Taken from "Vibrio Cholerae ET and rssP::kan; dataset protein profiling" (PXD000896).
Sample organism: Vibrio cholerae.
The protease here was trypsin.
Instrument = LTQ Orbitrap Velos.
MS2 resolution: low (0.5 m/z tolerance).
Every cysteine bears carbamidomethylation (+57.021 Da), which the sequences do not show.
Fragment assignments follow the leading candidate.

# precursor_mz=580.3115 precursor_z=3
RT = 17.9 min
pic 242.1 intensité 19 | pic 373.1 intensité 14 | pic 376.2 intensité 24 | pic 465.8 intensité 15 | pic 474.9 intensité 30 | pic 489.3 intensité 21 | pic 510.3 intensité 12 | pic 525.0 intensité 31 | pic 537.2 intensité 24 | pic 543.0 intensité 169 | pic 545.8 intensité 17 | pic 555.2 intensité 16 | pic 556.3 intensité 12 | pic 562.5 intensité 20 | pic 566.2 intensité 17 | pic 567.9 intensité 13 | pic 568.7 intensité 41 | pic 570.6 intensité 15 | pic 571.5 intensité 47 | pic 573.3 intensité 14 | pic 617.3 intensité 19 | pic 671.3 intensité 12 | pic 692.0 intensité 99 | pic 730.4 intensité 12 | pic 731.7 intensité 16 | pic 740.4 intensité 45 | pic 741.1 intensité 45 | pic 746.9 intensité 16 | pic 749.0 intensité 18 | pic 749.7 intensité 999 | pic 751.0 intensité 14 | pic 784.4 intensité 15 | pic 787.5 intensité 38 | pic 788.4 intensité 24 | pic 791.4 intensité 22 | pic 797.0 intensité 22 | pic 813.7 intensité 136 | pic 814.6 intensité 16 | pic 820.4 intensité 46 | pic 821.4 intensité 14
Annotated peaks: 489.3 is y4, 820.4 is y7 +ETT, 474.9 is y8^2 +K, 692.0 is y12^2, 749.7 is y13^2 +D, 813.7 is y14^2 +K, 543.0 is y14^3, 791.4 is b7, 525.0 is b9^2 +KE, 797.0 is b14^2, 740.4 is y13-H2O^2, 821.4 is y7 13C
Best hit: IKDTDFAKETTQLTK (prob. 99%)
Calculated mass: 1737.9149 Da | Mass error: -1.3 ppm